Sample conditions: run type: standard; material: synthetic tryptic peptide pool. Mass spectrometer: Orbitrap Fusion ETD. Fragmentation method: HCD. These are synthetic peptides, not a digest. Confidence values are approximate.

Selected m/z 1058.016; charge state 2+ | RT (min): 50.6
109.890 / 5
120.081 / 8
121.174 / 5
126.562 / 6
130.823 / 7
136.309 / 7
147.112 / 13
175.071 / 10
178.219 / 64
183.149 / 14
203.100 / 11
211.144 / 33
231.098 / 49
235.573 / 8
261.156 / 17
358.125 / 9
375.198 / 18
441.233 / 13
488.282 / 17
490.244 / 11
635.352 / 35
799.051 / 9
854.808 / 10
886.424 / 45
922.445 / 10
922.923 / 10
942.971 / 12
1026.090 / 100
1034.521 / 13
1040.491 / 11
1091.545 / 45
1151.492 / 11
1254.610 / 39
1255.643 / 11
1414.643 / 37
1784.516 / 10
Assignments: 231.098 = b2 | 1091.545 = y10 | 886.424 = y15²⁺ | 1254.610 = y11 | 1414.643 = y12 | 635.352 = y5 | 211.144 = internal-LP | 375.198 = y3 | 488.282 = y4 | 261.156 = y2 | 183.149 = internal-LP-CO | 1034.521 = y9 | 147.112 = y1 | 441.233 = b4 | 942.971 = y16²⁺ | 203.100 = a2 | 120.081 = imm(F)
Best hit: TELPLFC(+57.02)YGGQDVFLNNK, 0.99
Mods: carbamidomethylation on C7 | Explained intensity: 57% | Order not fixed by the main ion series: T1-E2, L5-F6, G10-V13